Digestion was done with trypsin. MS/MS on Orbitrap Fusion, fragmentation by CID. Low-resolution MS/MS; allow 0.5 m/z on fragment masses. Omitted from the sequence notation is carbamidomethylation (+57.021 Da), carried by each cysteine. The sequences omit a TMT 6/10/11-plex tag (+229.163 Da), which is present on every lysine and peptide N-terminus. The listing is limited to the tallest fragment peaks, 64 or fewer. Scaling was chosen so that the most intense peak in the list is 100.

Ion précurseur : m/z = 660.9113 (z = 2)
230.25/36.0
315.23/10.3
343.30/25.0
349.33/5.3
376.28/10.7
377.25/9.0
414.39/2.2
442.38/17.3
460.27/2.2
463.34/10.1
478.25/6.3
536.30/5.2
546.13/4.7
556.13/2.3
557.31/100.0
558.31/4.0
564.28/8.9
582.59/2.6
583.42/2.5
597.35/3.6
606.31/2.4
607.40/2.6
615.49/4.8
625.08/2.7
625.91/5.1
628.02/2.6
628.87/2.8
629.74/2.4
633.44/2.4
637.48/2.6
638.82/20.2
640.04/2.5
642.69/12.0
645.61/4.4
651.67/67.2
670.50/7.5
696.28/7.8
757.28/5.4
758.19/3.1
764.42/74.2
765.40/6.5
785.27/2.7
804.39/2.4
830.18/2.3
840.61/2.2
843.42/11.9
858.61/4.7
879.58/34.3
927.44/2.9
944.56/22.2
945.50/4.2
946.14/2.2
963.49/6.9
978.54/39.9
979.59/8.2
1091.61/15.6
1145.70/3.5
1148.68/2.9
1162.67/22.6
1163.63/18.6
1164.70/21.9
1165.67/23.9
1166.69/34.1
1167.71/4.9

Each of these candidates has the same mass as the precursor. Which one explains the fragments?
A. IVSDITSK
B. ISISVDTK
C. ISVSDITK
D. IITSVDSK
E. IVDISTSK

Selected: E, IVDISTSK.

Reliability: confident, 99%
Peaks accounted for: {"a1": 315.23, "b1": 343.30, "y1": 376.28, "a2": 414.39, "b2": 442.38, "y2": 463.34, "b3": 557.31, "b3 13C": 558.31, "y3": 564.28, "y4-H2O": 633.44, "precursor-H2O 2+": 651.67, "b4": 670.50, "y5": 764.42, "y5 13C": 765.40, "b6-H2O": 840.61, "b6": 858.61, "y6": 879.58, "y7": 978.54, "y7 13C": 979.59}